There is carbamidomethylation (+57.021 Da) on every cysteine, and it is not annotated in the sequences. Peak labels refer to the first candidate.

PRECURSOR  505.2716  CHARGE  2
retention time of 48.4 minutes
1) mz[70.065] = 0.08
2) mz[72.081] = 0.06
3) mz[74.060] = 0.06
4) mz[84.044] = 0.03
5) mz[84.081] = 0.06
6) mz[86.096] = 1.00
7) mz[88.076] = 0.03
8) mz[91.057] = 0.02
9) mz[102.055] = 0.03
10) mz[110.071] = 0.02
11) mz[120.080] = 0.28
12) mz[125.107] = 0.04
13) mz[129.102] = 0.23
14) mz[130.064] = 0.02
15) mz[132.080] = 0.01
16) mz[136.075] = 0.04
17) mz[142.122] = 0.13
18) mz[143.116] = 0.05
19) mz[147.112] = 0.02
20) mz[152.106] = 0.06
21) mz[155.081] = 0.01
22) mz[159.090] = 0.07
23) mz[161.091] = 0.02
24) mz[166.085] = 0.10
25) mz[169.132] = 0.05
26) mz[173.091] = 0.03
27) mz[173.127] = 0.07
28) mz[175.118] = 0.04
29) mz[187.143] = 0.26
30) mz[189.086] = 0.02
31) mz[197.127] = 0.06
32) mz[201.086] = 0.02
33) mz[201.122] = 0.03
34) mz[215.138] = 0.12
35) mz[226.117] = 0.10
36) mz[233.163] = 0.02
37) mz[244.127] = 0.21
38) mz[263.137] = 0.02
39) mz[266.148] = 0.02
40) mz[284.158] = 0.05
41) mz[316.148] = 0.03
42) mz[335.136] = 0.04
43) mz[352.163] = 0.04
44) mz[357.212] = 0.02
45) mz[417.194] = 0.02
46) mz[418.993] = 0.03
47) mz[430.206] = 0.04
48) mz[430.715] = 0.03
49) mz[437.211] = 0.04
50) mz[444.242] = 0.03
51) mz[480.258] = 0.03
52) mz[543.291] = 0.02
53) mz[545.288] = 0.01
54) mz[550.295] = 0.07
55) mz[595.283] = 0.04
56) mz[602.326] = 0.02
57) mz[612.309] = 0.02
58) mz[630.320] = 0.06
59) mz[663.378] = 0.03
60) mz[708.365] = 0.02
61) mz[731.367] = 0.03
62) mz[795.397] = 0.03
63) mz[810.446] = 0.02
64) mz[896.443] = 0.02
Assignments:
166.085 → y1 +F
352.163 → y2 +W
480.258 → y3 +K
595.283 → y4 +D
708.365 → y5 +I
795.397 → y6 +S
896.443 → y7 +T
215.138 → b2 +LT
197.127 → b2-H2O
284.158 → b3-H2O
187.143 → a2
161.091 → int(TS-CO)
173.127 → int(SI-CO)
189.086 → int(TS)
201.122 → int(SI)
244.127 → int(DK)
316.148 → int(SID)
357.212 → int(IDK)
417.194 → int(TSID)
430.206 → int(DKW)
444.242 → int(SIDK)
543.291 → int(IDKW)
74.060 → immonium T
84.081 → immonium K-NH3
86.096 → immonium L/I
120.080 → immonium F
159.090 → immonium W
Leading candidate: LTSIDKWF
Match confidence: 0.98
Alternative assignments: none
Formula: C49H72N10O13 | Matched intensity: 63% | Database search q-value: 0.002 | Peptide ends: one end was not made by the enzyme | Order not shown by the fragments: none

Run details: Conditions of this sample: material: liver. Peptides were generated by digestion with trypsin. MS2 fragmentation method: HCD.